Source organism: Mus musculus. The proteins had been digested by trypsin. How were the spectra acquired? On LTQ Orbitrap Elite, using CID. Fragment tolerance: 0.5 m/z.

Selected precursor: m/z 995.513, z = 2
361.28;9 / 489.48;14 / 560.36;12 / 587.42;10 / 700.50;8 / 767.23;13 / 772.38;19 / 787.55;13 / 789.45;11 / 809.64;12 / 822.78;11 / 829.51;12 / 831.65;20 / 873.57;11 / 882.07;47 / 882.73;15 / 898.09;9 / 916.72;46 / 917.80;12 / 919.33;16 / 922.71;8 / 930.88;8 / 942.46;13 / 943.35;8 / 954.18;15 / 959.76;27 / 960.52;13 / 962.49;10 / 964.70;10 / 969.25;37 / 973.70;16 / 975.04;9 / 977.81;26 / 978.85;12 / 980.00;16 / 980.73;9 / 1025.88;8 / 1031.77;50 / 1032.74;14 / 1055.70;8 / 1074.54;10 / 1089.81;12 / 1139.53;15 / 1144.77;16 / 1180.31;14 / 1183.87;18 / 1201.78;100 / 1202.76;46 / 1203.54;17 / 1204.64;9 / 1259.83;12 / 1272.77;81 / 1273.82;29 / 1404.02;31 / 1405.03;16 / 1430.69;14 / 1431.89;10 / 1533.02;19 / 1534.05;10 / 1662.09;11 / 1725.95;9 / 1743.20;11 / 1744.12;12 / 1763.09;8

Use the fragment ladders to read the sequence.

With m/z 995.513 and charge 2+, the precursor has a neutral mass of 1989.011 Da.

y ladder from the C-terminus, baseline water + proton = 19.018:
y? 361.28: +342.26 = a gap consistent with R + W
y? 489.48: +128.20 = K/Q
y? 560.36: +70.88 = A
y? 787.55: +227.19 = a gap consistent with A + R, or K/Q + V, or L/I + N
y? 916.72: +129.17 = E
y? 1031.77: +115.05 = D
y? 1144.77: +113.00 = L/I
y? 1201.78: +57.01 = G
y? 1272.77: +70.99 = A
y? 1404.02: +131.25 = M
y? 1533.02: +129.00 = E
y? 1662.09: +129.07 = E
y? 1763.09: +101.00 = T
Intact peptide (MH+) less the final y ion: 226.93 = a gap consistent with A + R, or K/Q + V, or L/I + N

Reading from the N-terminal end, the b series starts at a proton (1.007):
b? 587.42: +586.41 = a gap that this step does not resolve
b? 789.45: +202.03 = a gap consistent with A + M, or D + S, or T + T
b? 959.76: +170.31 = a gap consistent with A + V, or G + L/I
b? 1074.54: +114.78 = D
b? 1430.69: +356.15 = a gap that this step does not resolve
b? 1743.20: +312.51 = perhaps R + R
Spacing between the final b ion and MH+ minus water: 228.81 = a gap consistent with D + N, or K/Q + T

Given the precursor mass, the b ion at 1743.20 and the y ion at 361.28 break bonds that are 113.45 apart: L/I

That gives [226.93 Da]TEEMAGLDE[227.19 Da]A(K/Q)L[228.81 Da]; these steps do not settle the rest. Read L as L or I.

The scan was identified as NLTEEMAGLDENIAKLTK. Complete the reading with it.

NL accounts for the 226.93 gap (calc. 227.127).
NI accounts for the 227.19 gap (calc. 227.127).
TK accounts for the 228.81 gap (calc. 229.143).
Its calculated mass is 1989.009 Da, and the precursor gives 1989.011.

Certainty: confident, 99%
Peak assignments: y(3)+ 361.28, y(4)+ 489.48, y(5)+ 560.36, y(7)+ 787.55, y(8)+ 916.72, y(9)+ 1031.77, y(10)+ 1144.77, y(11)+ 1201.78, y(12)+ 1272.77, y(13)+ 1404.02, y(14)+ 1533.02, y(14)++ 767.23, y(15)+ 1662.09, y(15)++ 831.65, y(16)+ 1763.09, y(16)++ 882.07, b(5)+ 587.42, b(7)+ 789.45, b(9)+ 959.76, b(10)+ 1074.54, b(13)+ 1430.69, b(16)+ 1743.20, y(11)-H2O+ 1183.87, b(6)-H2O+ 700.50, b(7)-NH3+ 772.38, b(8)-NH3+ 829.51, b(9)-NH3+ 942.46, b(16)-NH3+ 1725.95, y(8)+ isotope 917.80, b(9)-NH3+ isotope 943.35, y(9)+ isotope 1032.74, y(11)+ isotope 1202.76, y(12)+ isotope 1273.82, y(13)+ isotope 1405.03, b(13)+ isotope 1431.89, y(14)+ isotope 1534.05, b(16)+ isotope 1744.12